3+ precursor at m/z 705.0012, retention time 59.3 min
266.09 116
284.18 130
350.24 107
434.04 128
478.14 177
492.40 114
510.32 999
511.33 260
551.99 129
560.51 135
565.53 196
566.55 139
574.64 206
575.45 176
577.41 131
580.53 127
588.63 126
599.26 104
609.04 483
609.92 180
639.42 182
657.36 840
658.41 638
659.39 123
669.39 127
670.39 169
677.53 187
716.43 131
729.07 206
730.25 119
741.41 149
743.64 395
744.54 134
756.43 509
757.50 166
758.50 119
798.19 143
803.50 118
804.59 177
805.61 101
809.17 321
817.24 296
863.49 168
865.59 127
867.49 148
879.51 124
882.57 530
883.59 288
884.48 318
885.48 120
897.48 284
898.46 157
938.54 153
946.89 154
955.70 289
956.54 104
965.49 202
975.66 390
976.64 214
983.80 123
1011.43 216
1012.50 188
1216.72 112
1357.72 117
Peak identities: 284.18: y(2), 510.32: y(4), 657.36: y(5), 756.43: y(6), 884.48: y(7), 551.99: y(9)++, 580.53: y(10)++, 1216.72: y(11), 609.04: y(11)++, 743.64: y(14)++, 817.24: y(15)++, 882.57: y(16)++, 946.89: y(17)++, 975.66: y(18)++, 350.24: b(3), 741.41: b(6), 798.19: b(7), 897.48: b(8), 1011.43: b(10), 1357.72: b(13), 729.07: b(14)++, 867.49: y(7)-NH3, 670.39: b(13)-H2O++, 511.33: y(4) 13C, 757.50: y(6) 13C, 885.48: y(7) 13C, 898.46: b(8) 13C
Possible identities:
#1 YGEMM[+15.9949]LGVGGFAQVFPEHK: 55%
#2 YGEM[+15.9949]MLGVGGFAQVFPEHK: 40%
Measured neutral mass: 2111.982 Da

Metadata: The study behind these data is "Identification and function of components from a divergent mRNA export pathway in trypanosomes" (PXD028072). The sample was obtained from Trypanosoma cruzi Dm28c. Experimental condition: strain: Dm28c; genotype: wild type. Proteins were digested with trypsin. Mass spectrometer used: LTQ Orbitrap XL ETD. MS2 resolution: low (0.5 m/z tolerance).